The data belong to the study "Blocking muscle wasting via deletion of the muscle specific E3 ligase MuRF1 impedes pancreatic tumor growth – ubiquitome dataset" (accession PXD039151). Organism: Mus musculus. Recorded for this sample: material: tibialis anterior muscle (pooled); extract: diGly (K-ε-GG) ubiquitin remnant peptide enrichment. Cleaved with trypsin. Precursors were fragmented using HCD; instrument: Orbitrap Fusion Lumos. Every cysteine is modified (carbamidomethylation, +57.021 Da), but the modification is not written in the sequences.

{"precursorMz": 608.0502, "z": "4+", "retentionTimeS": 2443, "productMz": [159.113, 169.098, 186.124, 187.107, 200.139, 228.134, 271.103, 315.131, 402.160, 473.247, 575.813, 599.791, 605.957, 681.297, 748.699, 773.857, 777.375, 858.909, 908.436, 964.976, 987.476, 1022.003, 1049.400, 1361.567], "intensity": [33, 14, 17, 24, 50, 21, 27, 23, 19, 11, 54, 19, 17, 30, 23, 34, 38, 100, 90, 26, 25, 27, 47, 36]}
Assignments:
ion	m/z
y2 +HD	271.103
y9	1049.400
y12 +PSK	1361.567
y12++	681.297
y14++ +GK	773.857
y16++ +GI	858.909
y17++ +V	908.436
y17+++	605.957
y18++ +I	964.976
y19++ +N	1022.003
y22+++ +SAE	777.375
b2 +VS	187.107
b2-H2O	169.098
a2	159.113
internal-GK	186.124
internal-NI-CO	200.139
internal-NI	228.134
internal-AEN	315.131
internal-SAEN	402.160
Assignment: VSAENIVGIGKPSKPSECYAAHD
Confidence in the match: high
Not ruled out: none in contention
Precursor mass error: +1.0 ppm; Source protein: Titin (Ttn, A2ASS6); Position in protein: 24204-24226; Protein's organism: Mus musculus; Cleavage: one end was not made by the enzyme; Order not fixed by the main ion series: A3-E4, G8-I9, G10-K11, P12-K14, P15-A21, H22-D23